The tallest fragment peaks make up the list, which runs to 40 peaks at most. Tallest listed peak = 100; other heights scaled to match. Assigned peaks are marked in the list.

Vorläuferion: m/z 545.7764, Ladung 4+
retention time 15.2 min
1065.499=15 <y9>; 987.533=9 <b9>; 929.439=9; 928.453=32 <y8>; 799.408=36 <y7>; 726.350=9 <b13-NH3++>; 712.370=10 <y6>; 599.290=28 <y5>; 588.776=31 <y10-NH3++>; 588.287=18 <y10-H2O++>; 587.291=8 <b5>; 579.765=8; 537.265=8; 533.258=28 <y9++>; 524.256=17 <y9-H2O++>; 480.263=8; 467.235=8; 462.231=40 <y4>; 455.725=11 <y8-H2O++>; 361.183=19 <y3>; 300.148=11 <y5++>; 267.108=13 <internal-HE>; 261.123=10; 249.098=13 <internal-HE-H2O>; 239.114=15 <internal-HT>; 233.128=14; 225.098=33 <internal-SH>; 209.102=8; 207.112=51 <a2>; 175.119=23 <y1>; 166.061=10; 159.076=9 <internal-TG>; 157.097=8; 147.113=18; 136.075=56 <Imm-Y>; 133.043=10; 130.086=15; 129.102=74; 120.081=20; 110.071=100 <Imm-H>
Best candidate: AYSHKSTLVQHESIHTGER - confident
PTMs: none
Chemical formula: C93H146N30O31
Calculated mass: 2179.0770 Da
Explained intensity: 74%
Bond coverage: 10 of 18

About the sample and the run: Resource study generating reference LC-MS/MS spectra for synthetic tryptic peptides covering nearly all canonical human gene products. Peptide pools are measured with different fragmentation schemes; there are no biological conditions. Sample conditions: run type: standard. How were the ions fragmented? By HCD. No biological sample was used; the peptides were synthesised.